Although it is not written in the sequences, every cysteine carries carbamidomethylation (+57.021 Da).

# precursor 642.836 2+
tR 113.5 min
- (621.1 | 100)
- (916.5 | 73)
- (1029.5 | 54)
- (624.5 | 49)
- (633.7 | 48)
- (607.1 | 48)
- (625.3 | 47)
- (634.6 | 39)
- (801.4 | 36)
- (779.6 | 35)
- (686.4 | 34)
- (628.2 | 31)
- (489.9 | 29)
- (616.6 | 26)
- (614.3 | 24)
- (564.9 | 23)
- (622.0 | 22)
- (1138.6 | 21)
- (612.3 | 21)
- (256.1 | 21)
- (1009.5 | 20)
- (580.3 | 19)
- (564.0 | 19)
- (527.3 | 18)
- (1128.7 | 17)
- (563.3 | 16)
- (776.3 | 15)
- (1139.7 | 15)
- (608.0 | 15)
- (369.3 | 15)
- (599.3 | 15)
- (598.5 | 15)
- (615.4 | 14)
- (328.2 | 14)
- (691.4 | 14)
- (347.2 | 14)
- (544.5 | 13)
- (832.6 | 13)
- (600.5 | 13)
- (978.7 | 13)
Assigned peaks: 256.1 is b2+ | 347.2 is y3+ | 369.3 is b3+ | 564.9 is y10++ | 599.3 is b5+ | 633.7 is precursor-H2O++ | 686.4 is y6+ | 801.4 is y7+ | 916.5 is y8+ | 1009.5 is b9+ | 1029.5 is y9+ | 1128.7 is y10+ | 1138.6 is b10+ | 1139.7 is b10+ M+1
Putative peptide: [+43.0058]-IVLDDPELAEK
Confidence in the match: medium, 80%
Other candidates: none of these (very low, 20%)

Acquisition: The specimen is from Bacillus subtilis subsp. subtilis str. 168. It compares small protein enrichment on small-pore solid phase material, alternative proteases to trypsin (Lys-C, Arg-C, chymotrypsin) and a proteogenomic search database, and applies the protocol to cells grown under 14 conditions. Experimental condition: strain: 168 trp+; material: cells; extract: Lys-C digest; method: LTQ Orbitrap Elite, CID. Enzymatic digestion was performed using trypsin. Note that fragmentation was by CID. Low-resolution MS/MS; allow 0.5 m/z on fragment masses.